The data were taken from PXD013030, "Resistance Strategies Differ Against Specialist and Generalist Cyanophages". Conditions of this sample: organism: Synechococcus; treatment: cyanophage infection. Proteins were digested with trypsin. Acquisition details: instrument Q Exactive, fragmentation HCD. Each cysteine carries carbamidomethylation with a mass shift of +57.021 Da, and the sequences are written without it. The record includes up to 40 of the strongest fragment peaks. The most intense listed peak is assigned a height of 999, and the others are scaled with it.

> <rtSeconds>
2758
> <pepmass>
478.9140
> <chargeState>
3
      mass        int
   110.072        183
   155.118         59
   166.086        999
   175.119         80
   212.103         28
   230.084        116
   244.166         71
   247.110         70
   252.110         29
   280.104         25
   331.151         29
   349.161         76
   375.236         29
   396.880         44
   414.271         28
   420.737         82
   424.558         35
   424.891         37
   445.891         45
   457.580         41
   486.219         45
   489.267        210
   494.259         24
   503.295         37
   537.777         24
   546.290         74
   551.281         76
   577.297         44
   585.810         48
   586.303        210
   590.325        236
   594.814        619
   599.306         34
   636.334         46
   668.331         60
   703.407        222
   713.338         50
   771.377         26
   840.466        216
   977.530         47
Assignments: 175.119 -> y1, 375.236 -> y3, 503.295 -> y4, 590.325 -> y5, 703.407 -> y6, 840.466 -> y7, 420.737 -> y7 2+, 977.530 -> y8, 489.267 -> y8 2+, 546.290 -> y9 2+, 594.814 -> y10 2+, 396.880 -> y10 3+, 668.331 -> y11 2+, 445.891 -> y11 3+, 247.110 -> b2, 537.777 -> y9-NH3 2+, 585.810 -> y10-H2O 2+, 586.303 -> y10-NH3 2+, 636.334 -> y11-CH4SO 2+, 457.580 -> p-CH4SO 3+, 212.103 -> PN internal, 252.110 -> NH internal, 349.161 -> PNH internal, 486.219 -> PNHH internal, 599.306 -> PNHHL internal, 110.072 -> Imm-H
Peptide: VM(+15.99)PNHHLSQTVR
Reliability: 0.99
Competing matches: none in contention
Mods: oxidation on M2 | Molecular formula: C60H99N21O18S | Calculated mass: 1433.7198 Da | Precursor error: +0.3 ppm | Explained intensity: 64% | Bonds covered: 10 of 11 | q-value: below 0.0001 | Neutral mass: 1433.720 Da